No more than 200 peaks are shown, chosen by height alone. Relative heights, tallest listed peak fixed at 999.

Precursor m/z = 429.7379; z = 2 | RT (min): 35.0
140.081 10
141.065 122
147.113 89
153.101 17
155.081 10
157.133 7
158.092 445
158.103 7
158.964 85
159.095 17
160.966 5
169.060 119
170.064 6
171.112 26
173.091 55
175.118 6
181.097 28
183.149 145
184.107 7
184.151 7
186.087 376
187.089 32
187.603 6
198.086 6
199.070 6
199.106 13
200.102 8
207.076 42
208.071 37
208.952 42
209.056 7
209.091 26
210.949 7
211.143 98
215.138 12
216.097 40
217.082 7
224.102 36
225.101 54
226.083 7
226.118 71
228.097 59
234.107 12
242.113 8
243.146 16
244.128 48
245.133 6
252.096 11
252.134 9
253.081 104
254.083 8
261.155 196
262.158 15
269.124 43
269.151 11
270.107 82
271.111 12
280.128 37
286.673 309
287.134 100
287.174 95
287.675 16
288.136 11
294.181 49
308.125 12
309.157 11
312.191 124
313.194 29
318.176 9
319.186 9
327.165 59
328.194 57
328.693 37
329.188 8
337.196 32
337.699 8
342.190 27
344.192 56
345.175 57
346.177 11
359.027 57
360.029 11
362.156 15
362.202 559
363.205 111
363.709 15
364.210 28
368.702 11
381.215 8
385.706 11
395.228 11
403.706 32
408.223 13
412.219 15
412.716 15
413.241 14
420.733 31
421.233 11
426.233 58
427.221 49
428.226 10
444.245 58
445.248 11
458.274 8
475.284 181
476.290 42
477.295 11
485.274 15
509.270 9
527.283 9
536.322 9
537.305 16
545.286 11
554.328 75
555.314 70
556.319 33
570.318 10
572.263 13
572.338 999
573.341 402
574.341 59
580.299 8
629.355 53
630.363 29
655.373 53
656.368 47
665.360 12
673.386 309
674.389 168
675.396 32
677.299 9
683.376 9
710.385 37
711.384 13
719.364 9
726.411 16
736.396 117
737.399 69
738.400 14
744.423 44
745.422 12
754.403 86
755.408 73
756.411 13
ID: NATPITNK
Conf.: 99%
Also possible: none close
PTMs: none
Chemical formula: C36H63N11O13
Calculated mass: 857.4607 Da
Precursor mass error: +0.7 ppm
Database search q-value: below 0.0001
From protein: Outer membrane porin F (ompF, P02931)
Species: Escherichia coli
Measured neutral mass: 857.461 Da
Residues whose order the peaks leave open: none
Identified fragments: y1 at 147.11; internal AT-H2O at 155.08; a2 at 158.09; a2 iso1 at 159.10; b2-NH3 at 169.06; b2-NH3 iso1 at 170.06; internal TP-CO at 171.11; internal AT at 173.09; internal TP-H2O at 181.10; internal PI-CO at 183.15; internal PI-CO iso1 at 184.15; b2 at 186.09; b2 iso1 at 187.09; internal TN-H2O at 198.09; internal TP at 199.11; internal PI at 211.14; internal IT at 215.14; internal TN at 216.10; y2-H2O at 243.15; y2-NH3 at 244.13; y2-NH3 iso1 at 245.13; y2 at 261.16; y2 iso1 at 262.16; b3-H2O at 269.12; b3-NH3 at 270.11; b3-NH3 iso1 at 271.11; y5 2+ at 286.67; b3 at 287.13; y5 2+ iso1 at 287.17; y5 2+ iso2 at 287.68; b3 iso1 at 288.14; internal TPI-H2O at 294.18; internal TPI at 312.19; internal TPI iso1 at 313.19; y6-H2O 2+ at 328.19; y6-H2O 2+ iso1 at 328.69; y6 2+ at 337.20; y6 2+ iso1 at 337.70; y3-H2O at 344.19; y3-NH3 at 345.18; y3-NH3 iso1 at 346.18; y3 at 362.20; y3 iso1 at 363.21; y3 iso2 at 364.21; internal TPIT at 413.24; prec-H2O 2+ at 420.73; prec-H2O 2+ iso1 at 421.23; internal PITN at 426.23; y4 at 475.28; y4 iso1 at 476.29; y4 iso2 at 477.30; y5-H2O at 554.33; y5-NH3 at 555.31; y5-NH3 iso1 at 556.32; y5 at 572.34; y5 iso1 at 573.34; y5 iso2 at 574.34; y6-H2O at 655.37; y6 at 673.39; y6 iso1 at 674.39; y6 iso2 at 675.40; y7-H2O at 726.41; y7 at 744.42; y7 iso1 at 745.42

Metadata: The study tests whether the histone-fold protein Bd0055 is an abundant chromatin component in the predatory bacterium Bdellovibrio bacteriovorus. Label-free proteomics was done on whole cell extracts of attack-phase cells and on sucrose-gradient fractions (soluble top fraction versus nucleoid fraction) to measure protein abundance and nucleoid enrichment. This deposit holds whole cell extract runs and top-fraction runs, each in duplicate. The sample: organism: Bdellovibrio bacteriovorus; material: cells; extract: whole cell extract; method: Q Exactive, HCD, 120 min gradient. The digestion used trypsin. Note that fragmentation was by HCD.